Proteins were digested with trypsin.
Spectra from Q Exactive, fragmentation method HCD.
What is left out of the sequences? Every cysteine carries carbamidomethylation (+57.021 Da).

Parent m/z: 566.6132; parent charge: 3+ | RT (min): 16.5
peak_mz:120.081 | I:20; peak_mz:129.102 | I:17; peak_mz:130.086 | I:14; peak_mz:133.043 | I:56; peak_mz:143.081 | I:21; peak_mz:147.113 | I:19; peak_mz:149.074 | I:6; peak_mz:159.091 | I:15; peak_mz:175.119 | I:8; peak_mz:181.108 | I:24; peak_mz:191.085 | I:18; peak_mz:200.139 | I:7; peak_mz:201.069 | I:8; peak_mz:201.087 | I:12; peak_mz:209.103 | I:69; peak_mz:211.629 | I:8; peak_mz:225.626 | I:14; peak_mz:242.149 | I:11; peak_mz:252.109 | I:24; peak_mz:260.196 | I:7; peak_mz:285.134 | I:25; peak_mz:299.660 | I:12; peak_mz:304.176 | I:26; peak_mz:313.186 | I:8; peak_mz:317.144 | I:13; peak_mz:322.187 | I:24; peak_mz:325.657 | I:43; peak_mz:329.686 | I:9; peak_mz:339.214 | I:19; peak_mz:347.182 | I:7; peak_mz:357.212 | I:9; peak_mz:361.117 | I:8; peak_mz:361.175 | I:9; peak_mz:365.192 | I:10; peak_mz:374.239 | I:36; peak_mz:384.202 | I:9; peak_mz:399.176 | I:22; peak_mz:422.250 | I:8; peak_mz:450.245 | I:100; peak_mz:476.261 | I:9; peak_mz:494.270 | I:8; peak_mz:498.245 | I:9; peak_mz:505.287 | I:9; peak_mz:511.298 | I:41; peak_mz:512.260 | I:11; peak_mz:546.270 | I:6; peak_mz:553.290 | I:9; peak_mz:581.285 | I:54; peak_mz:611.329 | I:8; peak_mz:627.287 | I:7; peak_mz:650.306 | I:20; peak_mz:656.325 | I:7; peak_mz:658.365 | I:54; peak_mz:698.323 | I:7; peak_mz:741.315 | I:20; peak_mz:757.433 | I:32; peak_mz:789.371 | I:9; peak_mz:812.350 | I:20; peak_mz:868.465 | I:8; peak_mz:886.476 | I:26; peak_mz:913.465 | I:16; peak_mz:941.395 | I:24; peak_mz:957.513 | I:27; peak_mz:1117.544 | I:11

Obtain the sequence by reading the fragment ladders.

The precursor m/z of 566.6132 at charge 3+ translates to a neutral mass of 1696.818 Da.

Start at 19.018 (water plus a proton) and follow the y series from the C-terminus:
y1 147.113: +128.095 = K
y2 260.196: +113.083 = L/I
y3 374.239: +114.043 = N
y4 511.298: +137.059 = H
y5 658.365: +147.067 = F
y6 757.433: +99.068 = V
y7 886.476: +129.043 = E
y8 957.513: +71.037 = A
y9 1117.544: +160.031 = C(+57.02)
End of the y ladder to MH+: 580.28 = a stretch of undetermined residues

From a start of one proton (1.007), the b ions read from the N-terminal end:
b2 209.103: +208.096 = a gap that could be A + H
b3 322.187: +113.084 = L/I
b4 450.245: +128.058 = Q
b5 581.285: +131.040 = M
b6 741.315: +160.030 = C(+57.02)
b7 812.350: +71.035 = A
b8 941.395: +129.045 = E

So far the sequence reads [gap 208.096]LQMCAEVFHNLK, with masses in place of the unread parts. I and L are not distinguished.

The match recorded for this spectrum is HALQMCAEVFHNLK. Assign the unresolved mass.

HA weighs 208.096, for the gap of 208.096.
Peptide mass: 1696.818 Da (calculated).

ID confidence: 99%
Interpreted peaks: 450.245 is b4; 209.103 is b2; 133.043 is imm(C(cam)); 581.285 is b5; 658.365 is y5; 511.298 is y4; 374.239 is y3; 757.433 is y6; 957.513 is y8; 304.176 is b3-H2O; 886.476 is y7; 285.134 is int. FH; 252.109 is int. HN; 181.108 is a2; 941.395 is b8; 322.187 is b3; 399.176 is int. FHN; 812.350 is b7; 741.315 is b6; 120.081 is imm(F); 147.113 is y1; 129.102 is y1-H2O; 225.626 is b4++; 130.086 is y1-NH3; 201.087 is int. AE; 242.149 is int. LQ; 512.260 is int. FHNL; 1117.544 is y9; 365.192 is int. HNL; 329.686 is y5++; 384.202 is int. VFH; 498.245 is int. VFHN; 357.212 is y3-NH3; 553.290 is a5; 868.465 is y7-H2O; 361.117 is int. CAE; 422.250 is a4; 494.270 is y4-NH3; 313.186 is int. ALQ; 260.196 is y2